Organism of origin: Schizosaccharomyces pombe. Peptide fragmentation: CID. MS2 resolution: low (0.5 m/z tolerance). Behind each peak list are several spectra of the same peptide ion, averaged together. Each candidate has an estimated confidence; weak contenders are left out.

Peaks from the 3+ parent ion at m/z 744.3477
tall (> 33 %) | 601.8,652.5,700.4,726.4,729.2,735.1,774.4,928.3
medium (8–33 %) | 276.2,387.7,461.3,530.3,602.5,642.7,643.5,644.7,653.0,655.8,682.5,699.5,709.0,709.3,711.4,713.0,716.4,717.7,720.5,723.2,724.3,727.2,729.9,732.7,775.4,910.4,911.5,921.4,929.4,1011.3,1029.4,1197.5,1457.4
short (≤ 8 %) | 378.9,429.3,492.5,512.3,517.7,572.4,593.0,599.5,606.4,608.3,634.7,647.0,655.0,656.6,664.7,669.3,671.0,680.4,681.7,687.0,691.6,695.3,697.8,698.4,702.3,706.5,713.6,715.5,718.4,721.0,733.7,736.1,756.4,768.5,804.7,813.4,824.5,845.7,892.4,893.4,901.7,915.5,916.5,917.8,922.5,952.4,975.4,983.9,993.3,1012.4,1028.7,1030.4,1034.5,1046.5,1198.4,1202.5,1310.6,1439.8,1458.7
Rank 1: YTFGDGTSVTPALM[Oxidation]PANTDTR (confident)
Intensity explained: 48%
Bonds covered: 9 of 20
Order not shown by the fragments: Y1-T2, F3-D5, G6-V9, P11-A12, P15-A16, N17-D19, T20-R21
Assigned peaks:
m/z 276.2: y2 +TR
m/z 606.4: y5 +NTD
m/z 774.4: y7 +PA
m/z 387.7: y7(2+)
m/z 921.4: y8 +M[Oxidation]
m/z 461.3: y8(2+)
m/z 1202.5: y11 +PAL
m/z 601.8: y11(2+)
m/z 652.5: y12(2+) +T
m/z 824.5: y16(2+)
m/z 983.9: y19(2+) +FGD
m/z 928.3: b9
m/z 1029.4: b10 +T
m/z 1197.5: b12 +PA
m/z 1310.6: b13 +L
m/z 655.8: b13(2+)
m/z 1457.4: b14 +M[Oxidation]
m/z 729.2: b14(2+)
m/z 813.4: b16(2+) +PA
m/z 756.4: y7-H2O
m/z 643.5: y12-H2O(2+)
m/z 720.5: b14-H2O(2+)
m/z 910.4: y18(2+) or b9-H2O
m/z 775.4: y7+i
m/z 922.5: y8+i
m/z 929.4: b9+i
m/z 1030.4: b10+i
m/z 1198.4: b12+i